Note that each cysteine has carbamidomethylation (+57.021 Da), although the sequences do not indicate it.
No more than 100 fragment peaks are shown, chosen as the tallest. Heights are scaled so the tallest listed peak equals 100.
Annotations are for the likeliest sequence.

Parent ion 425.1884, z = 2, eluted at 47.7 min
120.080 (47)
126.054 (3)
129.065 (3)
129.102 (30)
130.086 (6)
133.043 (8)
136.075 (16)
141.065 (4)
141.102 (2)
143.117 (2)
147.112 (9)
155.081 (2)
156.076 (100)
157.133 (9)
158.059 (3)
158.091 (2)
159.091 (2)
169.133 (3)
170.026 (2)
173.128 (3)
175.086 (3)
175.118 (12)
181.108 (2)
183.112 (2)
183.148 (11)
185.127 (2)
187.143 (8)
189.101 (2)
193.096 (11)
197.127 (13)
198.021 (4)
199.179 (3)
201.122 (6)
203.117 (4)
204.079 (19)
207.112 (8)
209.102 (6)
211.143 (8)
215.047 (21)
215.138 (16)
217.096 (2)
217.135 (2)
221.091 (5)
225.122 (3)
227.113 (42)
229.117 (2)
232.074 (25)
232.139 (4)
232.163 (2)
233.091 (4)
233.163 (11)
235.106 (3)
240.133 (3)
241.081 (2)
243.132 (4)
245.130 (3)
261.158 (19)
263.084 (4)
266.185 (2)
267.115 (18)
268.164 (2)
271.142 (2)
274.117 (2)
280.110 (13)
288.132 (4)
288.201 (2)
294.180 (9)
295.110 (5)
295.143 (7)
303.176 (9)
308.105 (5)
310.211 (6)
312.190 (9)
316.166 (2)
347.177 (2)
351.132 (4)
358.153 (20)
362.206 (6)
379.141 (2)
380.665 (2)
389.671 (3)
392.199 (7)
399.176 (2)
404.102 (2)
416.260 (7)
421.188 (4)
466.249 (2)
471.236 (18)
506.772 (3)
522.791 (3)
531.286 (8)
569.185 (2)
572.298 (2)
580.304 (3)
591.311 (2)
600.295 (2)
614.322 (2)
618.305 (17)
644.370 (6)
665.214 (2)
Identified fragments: F immonium (120.080), C(cam) immonium (133.043), y1 (156.076), a2 (204.079), y2-H2O (209.102), y2 (227.113), b2 (232.074), LMA internal (316.166), y3 (358.153), b3 (379.141), y6++ (389.671), FLM internal (392.199), CFL internal (421.188), y4 (471.236), y5 (618.305)
Proposed sequence: ACFLMAH
P(correct): 0.99
Mods: only the fixed ones; Elemental formula: C37H56N10O9S2; Calculated monoisotopic mass: 848.3673 Da; Precursor error: -6.0 ppm; Intensity explained: 40%; Bonds covered: 6 of 6; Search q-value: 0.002; From protein: Glycogen debranching enzyme (Agl, F8VPN4); Protein positions: 452-458; Protein's organism: Mus musculus; Neutral mass: 848.362 Da; Order taken from the database: none

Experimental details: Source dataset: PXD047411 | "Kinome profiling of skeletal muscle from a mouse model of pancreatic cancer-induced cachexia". The sample was obtained from Mus musculus. Experimental condition: strain: C57BL/6J; material: quadriceps muscle; extract: multiplexed kinase inhibitor bead enrichment. The peptides come from proteins digested with trypsin. For these measurements the instrument was Q Exactive HF and fragmentation was done by HCD.